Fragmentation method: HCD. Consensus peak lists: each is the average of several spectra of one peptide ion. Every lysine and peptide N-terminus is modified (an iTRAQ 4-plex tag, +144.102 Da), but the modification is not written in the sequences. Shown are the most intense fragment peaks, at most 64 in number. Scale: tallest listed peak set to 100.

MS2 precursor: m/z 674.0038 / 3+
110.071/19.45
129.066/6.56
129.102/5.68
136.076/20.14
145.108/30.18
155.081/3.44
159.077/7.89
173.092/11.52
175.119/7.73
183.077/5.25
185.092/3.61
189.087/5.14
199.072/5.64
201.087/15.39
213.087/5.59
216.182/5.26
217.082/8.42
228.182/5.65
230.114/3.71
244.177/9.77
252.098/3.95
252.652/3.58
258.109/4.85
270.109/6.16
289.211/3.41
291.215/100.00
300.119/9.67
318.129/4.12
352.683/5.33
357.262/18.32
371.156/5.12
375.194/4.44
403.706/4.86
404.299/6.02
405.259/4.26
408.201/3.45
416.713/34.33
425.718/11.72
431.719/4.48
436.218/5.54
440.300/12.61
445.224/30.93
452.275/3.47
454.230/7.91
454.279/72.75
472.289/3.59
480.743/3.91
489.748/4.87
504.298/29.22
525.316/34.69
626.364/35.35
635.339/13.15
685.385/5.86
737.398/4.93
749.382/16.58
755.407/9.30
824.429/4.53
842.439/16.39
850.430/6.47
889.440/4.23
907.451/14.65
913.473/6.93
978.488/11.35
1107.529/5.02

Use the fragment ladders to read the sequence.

Converting the precursor at m/z 674.0038 (3+) to neutral mass gives 2018.990 Da.

y fragments, read from the C-terminus, starting with one water and one proton (19.018):
y1 291.215: +272.197 = K(+144.10)
y2 454.279: +163.064 = Y
y3 525.316: +71.037 = A
y4 626.364: +101.048 = T
y5 755.407: +129.043 = E
y6 842.439: +87.032 = S
y7 913.473: +71.034 = A
MH+ - last y ion: 1106.52 = an unread stretch

b ions, from the N-terminus, starting at a proton (1.007):
b1 244.177: +243.170 = V with the terminal +144.10
b2 357.262: +113.085 = L/I
b3 504.298: +147.036 = M(+15.99)
b4 635.339: +131.041 = M
b5 749.382: +114.043 = N
b6 850.430: +101.048 = T
b7 907.451: +57.021 = G
b8 978.488: +71.037 = A
b9 1107.529: +129.041 = E

The peptide in the match is VLM[Oxidation]MNTGAEASETAYK, at 2018.990 Da by calculation. These steps cannot tell L from I.

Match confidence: confident, 98%
Peak labels:
  129.066 int. GA
  136.076 imm Y
  145.108 cleaved tag
  155.081 int. TA-H2O
  159.077 int. TG
  173.092 int. TA
  183.077 int. AE-H2O
  189.087 int. SE-CO
  199.072 int. SE-H2O
  201.087 int. AE
  216.182 a1
  217.082 int. SE
  230.114 int. TGA
  244.177 b1
  258.109 int. GAE
  291.215 y1
  300.119 int. SET-H2O
  318.129 int. SET
  357.262 b2
  440.300 b3-CH4SO
  454.279 y2
  504.298 b3
  525.316 y3
  626.364 y4
  635.339 b4
  685.385 b5-CH4SO
  737.398 y5-H2O
  749.382 b5
  755.407 y5
  824.429 y6-H2O
  842.439 y6
  850.430 b6
  889.440 b7-H2O
  907.451 b7
  913.473 y7
  978.488 b8
  1107.529 b9